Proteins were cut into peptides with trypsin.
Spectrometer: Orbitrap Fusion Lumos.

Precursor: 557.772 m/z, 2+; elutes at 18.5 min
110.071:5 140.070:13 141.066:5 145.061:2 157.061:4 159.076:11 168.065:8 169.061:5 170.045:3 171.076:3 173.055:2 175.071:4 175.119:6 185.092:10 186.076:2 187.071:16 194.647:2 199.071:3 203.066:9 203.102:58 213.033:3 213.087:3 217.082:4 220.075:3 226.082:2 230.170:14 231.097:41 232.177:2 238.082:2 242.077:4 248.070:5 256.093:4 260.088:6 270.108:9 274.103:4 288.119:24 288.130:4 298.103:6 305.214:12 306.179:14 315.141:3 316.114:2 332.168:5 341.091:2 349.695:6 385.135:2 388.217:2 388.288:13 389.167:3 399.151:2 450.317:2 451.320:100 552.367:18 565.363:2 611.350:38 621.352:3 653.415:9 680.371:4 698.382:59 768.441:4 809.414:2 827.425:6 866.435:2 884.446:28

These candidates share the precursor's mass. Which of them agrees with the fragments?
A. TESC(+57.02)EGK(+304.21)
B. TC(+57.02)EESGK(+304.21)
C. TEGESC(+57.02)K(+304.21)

Best fit: C

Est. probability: 99%
Peaks accounted for: 451.320 is y1; 698.382 is y3; 203.102 is a2; 231.097 is b2; 611.350 is y2; 884.446 is y5; 288.119 is b3; 187.071 is internal EG; 305.214 is intact tag; 159.076 is internal EG-CO; 270.108 is b3-H2O; 827.425 is y4; 298.103 is internal EGE-H2O; 169.061 is internal EG-H2O; 248.070 is internal SC(+57.02); 274.103 is internal GES; 256.093 is internal GES-H2O; 680.371 is y3-H2O; 217.082 is internal ES; 213.087 is b2-H2O; 199.071 is internal ES-H2O; 220.075 is internal SC(+57.02)-CO; 866.435 is y5-H2O; 809.414 is y4-H2O; 316.114 is internal EGE; 399.151 is b4-H2O